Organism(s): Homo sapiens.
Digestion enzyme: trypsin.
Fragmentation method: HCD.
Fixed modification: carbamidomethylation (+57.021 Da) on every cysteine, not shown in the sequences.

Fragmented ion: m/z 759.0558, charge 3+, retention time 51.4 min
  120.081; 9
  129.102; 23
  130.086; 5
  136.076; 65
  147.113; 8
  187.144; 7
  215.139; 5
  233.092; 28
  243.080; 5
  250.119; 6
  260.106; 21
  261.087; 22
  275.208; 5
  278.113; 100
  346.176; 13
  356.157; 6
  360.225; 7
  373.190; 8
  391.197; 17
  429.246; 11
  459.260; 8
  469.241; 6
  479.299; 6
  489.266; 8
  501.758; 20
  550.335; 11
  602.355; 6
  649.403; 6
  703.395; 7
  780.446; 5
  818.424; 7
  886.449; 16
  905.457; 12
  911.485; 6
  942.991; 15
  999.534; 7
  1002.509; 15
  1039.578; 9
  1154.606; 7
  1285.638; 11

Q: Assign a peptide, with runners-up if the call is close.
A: {"YNILGTNTIMDKMMVAGFKK": 0.99}

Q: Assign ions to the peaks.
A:
120.081,immonium F
129.102,y1-H2O
130.086,y1-NH3
136.076,immonium Y
147.113,y1
187.144,int TI-CO
215.139,int TI
250.119,a2
260.106,b2-H2O
261.087,b2-NH3
275.208,y2
278.113,b2
373.190,b3-H2O
391.197,b3
479.299,y4
550.335,y5
649.403,y6
780.446,y7
886.449,y16²⁺
911.485,y8
942.991,y17²⁺
999.534,y18²⁺
1039.578,y9
1154.606,y10
1285.638,y11

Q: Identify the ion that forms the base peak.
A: m/z 278.113 represents b2, namely the first 2 residues (YN), charge 1+.

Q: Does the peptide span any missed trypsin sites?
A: 2, after K12 and K19.

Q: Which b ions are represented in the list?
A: b2 and b3.

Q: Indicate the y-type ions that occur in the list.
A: y1, y2, y4, y5, y6, y7, y8, y9, y10, y11, y16, y17 and y18.